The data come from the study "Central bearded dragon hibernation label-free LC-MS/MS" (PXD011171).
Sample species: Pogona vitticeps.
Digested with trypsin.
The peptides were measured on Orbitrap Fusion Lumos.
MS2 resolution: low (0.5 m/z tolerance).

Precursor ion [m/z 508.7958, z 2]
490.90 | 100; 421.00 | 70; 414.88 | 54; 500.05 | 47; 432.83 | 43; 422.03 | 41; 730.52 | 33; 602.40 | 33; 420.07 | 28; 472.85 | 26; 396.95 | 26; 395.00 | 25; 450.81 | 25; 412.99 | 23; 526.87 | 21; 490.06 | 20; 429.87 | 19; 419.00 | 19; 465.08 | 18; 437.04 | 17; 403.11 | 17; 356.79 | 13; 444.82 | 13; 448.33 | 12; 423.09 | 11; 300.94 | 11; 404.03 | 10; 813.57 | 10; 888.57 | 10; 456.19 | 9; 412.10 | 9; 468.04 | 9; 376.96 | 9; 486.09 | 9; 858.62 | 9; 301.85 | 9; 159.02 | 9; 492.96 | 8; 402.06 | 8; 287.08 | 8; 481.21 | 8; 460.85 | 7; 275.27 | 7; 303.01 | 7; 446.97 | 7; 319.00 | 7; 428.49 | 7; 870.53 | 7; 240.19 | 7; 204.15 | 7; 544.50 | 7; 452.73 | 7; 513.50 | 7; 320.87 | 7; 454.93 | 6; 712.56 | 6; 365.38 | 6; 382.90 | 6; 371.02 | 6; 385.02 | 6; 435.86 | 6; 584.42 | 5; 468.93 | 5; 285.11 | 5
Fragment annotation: [(204.15, "y(2)"), (275.27, "y(3)"), (403.11, "y(4)"), (602.40, "y(6)"), (730.52, "y(7)"), (858.62, "y(8)"), (429.87, "y(8)(2+)"), (159.02, "b(2)"), (287.08, "b(3)"), (486.09, "b(5)"), (813.57, "b(8)"), (870.53, "b(9)"), (500.05, "precursor-H2O(2+)")]
Top candidate: SAQKAQKAGK (0.99)
Monoisotopic mass: 1015.5774 Da; Mass error: -0.4 ppm; Intensity explained: 20%; Cleavages seen: 8 of 9; Protein: Elongation factor 1-alpha (EEF1A2, A0ABM5G5B4); Protein's organism: Pogona vitticeps; Precursor neutral mass: 1015.577 Da; Residues whose order the peaks leave open: S1-A2